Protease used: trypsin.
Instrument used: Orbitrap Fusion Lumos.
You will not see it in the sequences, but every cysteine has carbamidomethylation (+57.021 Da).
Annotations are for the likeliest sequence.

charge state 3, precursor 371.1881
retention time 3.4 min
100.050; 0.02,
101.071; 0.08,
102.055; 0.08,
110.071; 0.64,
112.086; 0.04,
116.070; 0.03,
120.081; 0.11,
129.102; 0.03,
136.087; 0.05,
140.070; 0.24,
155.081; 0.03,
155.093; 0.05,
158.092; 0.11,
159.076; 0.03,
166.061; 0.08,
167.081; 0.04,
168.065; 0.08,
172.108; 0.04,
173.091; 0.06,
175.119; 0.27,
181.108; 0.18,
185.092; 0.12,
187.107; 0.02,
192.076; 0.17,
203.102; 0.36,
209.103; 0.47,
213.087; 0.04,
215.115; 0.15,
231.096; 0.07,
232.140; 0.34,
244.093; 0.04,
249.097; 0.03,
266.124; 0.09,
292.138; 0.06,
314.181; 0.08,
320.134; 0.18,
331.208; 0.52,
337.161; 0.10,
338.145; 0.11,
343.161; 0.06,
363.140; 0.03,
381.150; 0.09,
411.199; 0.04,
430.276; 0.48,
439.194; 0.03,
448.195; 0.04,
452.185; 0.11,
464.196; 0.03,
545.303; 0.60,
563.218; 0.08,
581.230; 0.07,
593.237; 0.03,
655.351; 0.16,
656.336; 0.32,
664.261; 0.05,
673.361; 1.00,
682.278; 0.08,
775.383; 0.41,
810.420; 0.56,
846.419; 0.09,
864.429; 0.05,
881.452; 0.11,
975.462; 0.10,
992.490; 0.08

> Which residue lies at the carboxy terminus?
Arginine, i.e. R.

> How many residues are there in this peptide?
Residue count: 10.

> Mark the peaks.
  673.361 y6
  110.071 imm H
  545.303 y5
  810.420 y7
  331.208 y3
  430.276 y4
  209.103 AH internal
  203.102 a2
  232.140 y2
  656.336 y6-NH3
  175.119 y1
  181.108 AH-CO internal
  320.134 EAH-H2O internal
  655.351 y6-H2O
  215.115 y2-NH3
  881.452 y8
  452.185 AHQD internal
  338.145 EAH internal
  158.092 y1-NH3
  337.161 AHQ internal
  381.150 HQD internal
  266.124 HQ internal
  102.055 imm E
  992.490 y9-H2O
  682.278 b6
  314.181 y3-NH3
  101.071 imm Q
  231.096 b2
  343.161 QDV internal
  864.429 y8-NH3
  664.261 b6-H2O
  411.199 a4
  244.093 QD internal
  213.087 b2-H2O
  112.086 imm R-NH3
  439.194 b4

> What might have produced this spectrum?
{"TEAHQDVVGR": 0.99}

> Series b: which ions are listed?
b2, b4 and b6.

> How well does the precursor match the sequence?
Using the theoretical m/z of 371.1879, one obtains an error of +0.6 ppm.